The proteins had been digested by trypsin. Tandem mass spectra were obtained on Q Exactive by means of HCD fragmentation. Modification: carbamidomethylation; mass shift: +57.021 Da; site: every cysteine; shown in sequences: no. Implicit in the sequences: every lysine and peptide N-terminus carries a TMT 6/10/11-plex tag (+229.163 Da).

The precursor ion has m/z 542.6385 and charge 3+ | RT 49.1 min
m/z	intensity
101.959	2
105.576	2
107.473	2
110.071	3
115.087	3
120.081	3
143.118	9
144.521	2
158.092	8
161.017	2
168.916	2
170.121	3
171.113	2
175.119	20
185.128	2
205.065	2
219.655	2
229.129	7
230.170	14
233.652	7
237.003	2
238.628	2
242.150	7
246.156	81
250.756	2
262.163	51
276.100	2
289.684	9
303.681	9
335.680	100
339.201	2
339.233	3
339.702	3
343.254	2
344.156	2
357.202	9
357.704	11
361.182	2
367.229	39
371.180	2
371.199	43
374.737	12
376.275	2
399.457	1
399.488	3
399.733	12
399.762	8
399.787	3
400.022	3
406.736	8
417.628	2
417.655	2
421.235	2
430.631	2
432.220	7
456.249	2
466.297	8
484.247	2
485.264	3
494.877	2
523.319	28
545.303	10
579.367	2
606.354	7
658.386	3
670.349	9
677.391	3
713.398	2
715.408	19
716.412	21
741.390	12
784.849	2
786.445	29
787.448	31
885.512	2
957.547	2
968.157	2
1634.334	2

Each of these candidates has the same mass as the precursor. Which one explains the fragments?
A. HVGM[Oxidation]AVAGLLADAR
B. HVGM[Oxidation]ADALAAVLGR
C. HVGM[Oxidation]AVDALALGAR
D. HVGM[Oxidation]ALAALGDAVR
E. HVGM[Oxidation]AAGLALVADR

Answer: A (HVGM[Oxidation]AVAGLLADAR). Looking at matched b and y ions, we get 19 for A, 11 for B, 13 for C, 11 for D and 12 for E.

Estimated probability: 99%
Marked peaks: 110.071 is Imm-H | 143.118 is AV-CO internal | 158.092 is y1-NH3 | 171.113 is AV internal | 175.119 is y1 | 185.128 is LA internal | 205.065 is GM[Oxidation] internal | 229.129 is y2-NH3 | 230.170 is whole tag | 233.652 is b2²⁺ | 242.150 is AVA internal | 246.156 is y2 | 262.163 is b3²⁺ | 276.100 is GM[Oxidation]A internal | 335.680 is b4²⁺ | 339.233 is a1 | 344.156 is y3-NH3 | 361.182 is y3 | 367.229 is b1 | 371.199 is b5²⁺ | 432.220 is y4 | 456.249 is b7²⁺ | 466.297 is b2 | 523.319 is b3 | 545.303 is y5 | 606.354 is b4-CH4SO | 658.386 is y6 | 670.349 is b4 | 677.391 is b5-CH4SO | 713.398 is a5 | 715.408 is y7 | 741.390 is b5 | 786.445 is y8 | 885.512 is y9